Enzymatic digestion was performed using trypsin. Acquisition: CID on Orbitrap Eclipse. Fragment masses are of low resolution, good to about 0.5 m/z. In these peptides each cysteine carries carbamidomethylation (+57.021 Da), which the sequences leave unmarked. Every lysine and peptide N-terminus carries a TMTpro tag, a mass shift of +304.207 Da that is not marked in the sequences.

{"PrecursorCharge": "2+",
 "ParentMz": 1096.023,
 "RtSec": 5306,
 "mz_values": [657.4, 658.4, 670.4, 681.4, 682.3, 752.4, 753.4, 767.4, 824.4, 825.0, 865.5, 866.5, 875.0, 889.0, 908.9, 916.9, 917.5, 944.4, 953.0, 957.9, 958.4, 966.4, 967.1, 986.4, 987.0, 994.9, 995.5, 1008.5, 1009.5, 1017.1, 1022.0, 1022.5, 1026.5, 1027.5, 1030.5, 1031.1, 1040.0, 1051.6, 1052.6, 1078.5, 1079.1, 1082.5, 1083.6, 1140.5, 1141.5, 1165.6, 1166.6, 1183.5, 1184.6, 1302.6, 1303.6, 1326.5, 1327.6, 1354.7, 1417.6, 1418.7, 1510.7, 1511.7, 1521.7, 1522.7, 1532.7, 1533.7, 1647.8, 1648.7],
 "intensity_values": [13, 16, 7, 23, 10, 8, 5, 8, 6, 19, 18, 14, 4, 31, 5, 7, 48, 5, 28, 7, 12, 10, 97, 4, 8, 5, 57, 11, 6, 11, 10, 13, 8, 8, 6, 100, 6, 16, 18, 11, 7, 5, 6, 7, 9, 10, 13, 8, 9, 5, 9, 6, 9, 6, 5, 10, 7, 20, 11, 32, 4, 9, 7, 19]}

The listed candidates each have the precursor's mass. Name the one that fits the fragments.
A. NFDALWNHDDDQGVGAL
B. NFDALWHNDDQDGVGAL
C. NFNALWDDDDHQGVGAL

A, peptide NFDALWNHDDDQGVGAL. How many b and y ions does each candidate match? 20 for A, 16 for B and 13 for C.

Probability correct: 0.99
Annotated peaks:
b3: 681.4
b5: 865.5
b6: 1051.6
y10-18: 1008.5
b3 13C: 682.3
b7: 1165.6
y10: 1026.5
b4: 752.4
y14: 1510.7
b11: 1647.8
y11: 1140.5
y12: 1326.5
b8: 1302.6
b9: 1417.6
b4 13C: 753.4
b10: 1532.7